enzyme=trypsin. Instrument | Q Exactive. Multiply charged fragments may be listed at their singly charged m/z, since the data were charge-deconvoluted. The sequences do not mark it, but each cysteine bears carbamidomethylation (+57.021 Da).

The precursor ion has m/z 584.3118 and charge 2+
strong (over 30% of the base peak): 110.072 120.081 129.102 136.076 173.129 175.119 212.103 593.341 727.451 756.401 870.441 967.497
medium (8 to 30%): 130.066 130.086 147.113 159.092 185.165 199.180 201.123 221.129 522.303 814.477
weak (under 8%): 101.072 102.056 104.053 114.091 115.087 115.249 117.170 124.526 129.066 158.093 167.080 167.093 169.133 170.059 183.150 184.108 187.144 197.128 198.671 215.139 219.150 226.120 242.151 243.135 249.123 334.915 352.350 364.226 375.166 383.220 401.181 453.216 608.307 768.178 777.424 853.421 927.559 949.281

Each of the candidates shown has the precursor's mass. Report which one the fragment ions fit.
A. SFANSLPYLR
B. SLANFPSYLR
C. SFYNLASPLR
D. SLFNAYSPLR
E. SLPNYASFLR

Which one? E, SLPNYASFLR. b and y ions matched in the spectrum: 1 for A, 3 for B, 1 for C, 3 for D and 7 for E.

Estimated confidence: 99%
Identified fragments:
y(1)	175.119
y(4)	522.303
y(5)	593.341
y(6)	756.401
y(7)	870.441
y(8)	967.497
b(2)	201.123
y(1)-NH3	158.093
y(7)-NH3	853.421
a(2)	173.129
int PN-CO	184.108
int PN	212.103
int PNY	375.166
imm. F	120.081
imm. Y	136.076